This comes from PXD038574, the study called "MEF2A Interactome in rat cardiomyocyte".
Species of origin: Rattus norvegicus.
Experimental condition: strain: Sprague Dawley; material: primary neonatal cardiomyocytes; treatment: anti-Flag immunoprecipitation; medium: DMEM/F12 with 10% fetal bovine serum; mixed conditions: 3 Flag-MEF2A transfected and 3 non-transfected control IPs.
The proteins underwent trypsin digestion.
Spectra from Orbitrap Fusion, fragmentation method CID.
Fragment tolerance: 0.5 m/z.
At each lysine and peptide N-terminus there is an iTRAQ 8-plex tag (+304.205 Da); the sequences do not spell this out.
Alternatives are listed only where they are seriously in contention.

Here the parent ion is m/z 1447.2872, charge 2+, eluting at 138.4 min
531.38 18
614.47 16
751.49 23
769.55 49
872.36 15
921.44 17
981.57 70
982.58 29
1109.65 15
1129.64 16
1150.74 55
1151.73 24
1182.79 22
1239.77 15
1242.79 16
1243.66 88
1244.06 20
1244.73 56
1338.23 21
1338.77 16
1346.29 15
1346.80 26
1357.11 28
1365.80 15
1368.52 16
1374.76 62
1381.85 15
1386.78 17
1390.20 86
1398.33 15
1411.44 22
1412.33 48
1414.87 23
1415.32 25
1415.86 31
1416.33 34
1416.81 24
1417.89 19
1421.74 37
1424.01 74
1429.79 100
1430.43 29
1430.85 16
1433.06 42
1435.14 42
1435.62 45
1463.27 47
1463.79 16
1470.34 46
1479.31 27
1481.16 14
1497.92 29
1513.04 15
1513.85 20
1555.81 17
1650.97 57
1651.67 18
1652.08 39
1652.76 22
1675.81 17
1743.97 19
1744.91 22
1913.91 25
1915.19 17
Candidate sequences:
  IITHPN(deam)FN(deam)GNTLDNDIMLIK	possible
  IITHPNFN(deam)GN(deam)TLDNDIMLIK	unlikely
The doubt is over which residue is modified.
Neutral mass: 2892.560 Da
Fragment ions under the best match: 531.38 = b2; 614.47 = b3-H2O; 751.49 = b4-H2O; 769.55 = b4; 981.57 = b6; 982.58 = b6 M+1; 1150.74 = y7; 1151.73 = y7 M+1; 1243.66 = b8; 1386.78 = a10; 1414.87 = b10; 1650.97 = y12; 1743.97 = b13; 1744.91 = b13 M+1